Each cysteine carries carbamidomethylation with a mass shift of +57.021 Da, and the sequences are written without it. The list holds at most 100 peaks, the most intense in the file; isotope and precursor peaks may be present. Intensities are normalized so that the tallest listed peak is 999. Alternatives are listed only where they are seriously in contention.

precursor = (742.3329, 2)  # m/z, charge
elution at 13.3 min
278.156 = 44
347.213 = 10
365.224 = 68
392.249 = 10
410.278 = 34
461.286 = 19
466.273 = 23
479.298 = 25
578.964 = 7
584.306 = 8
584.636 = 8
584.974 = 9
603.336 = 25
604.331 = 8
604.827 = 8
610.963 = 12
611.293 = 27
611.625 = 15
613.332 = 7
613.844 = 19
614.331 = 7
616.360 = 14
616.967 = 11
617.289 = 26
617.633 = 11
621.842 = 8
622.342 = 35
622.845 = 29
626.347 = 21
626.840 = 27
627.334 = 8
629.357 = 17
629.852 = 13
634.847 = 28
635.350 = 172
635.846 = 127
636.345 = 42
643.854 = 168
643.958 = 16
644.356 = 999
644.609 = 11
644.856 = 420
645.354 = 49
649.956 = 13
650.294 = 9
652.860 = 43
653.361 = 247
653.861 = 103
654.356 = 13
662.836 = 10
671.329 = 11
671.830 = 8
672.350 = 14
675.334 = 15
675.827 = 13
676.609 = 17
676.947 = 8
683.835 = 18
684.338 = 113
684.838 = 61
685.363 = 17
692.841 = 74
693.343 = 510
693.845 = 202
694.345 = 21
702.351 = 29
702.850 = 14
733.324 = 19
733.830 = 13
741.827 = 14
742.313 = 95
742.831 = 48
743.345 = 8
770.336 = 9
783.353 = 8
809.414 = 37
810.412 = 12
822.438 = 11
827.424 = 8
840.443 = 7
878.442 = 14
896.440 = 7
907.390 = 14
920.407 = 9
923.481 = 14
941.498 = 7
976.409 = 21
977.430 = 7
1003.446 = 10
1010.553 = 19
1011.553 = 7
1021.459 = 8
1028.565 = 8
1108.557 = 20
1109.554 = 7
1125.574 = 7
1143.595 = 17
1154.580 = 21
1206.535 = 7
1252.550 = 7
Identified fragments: 365.22: y3 | 466.27: y4 | 603.34: y5 | 770.34: y6 | 907.39: y7 | 278.16: b2 | 410.28: b3 | 347.21: y3-H2O | 672.35: y6-H3PO4 | 809.41: y7-H3PO4 | 976.41: y8-H3PO4 | 479.30: b4-H3PO4 | 616.36: b5-H3PO4 | 783.35: b6-H3PO4 | 920.41: b7-H3PO4 | 1021.46: b8-H3PO4 | 693.34: p-H3PO4++ | 733.32: p-H2O++ | 693.85: p-H3PO4++ 13C | 694.35: p-H3PO4++ 13C2 | 733.83: p-H2O++ 13C | 810.41: y7-H3PO4 13C
Interpretation: R(+6)DK(+4)S(ph)HS(ph)HTPSR(+6), probability 95%
Calculated mass: 1482.6471 Da
Error: +2.8 ppm
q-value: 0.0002
Observed mass: 1482.651 Da
Residues the ladder does not order: R1-D2, P9-R11

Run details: The sample derives from Homo sapiens. Conditions of this sample: strain: Jurkat (CD22BBz CAR clone) co-incubated with NALM6; material: cells; time: 15 min co-incubation; extract: phosphopeptides (TiO2 and Fe-NTA enrichment); fraction: high pH fraction 11. Proteins were digested with trypsin. The instrument in this experiment was Q Exactive HF-X; ions were fragmented by HCD.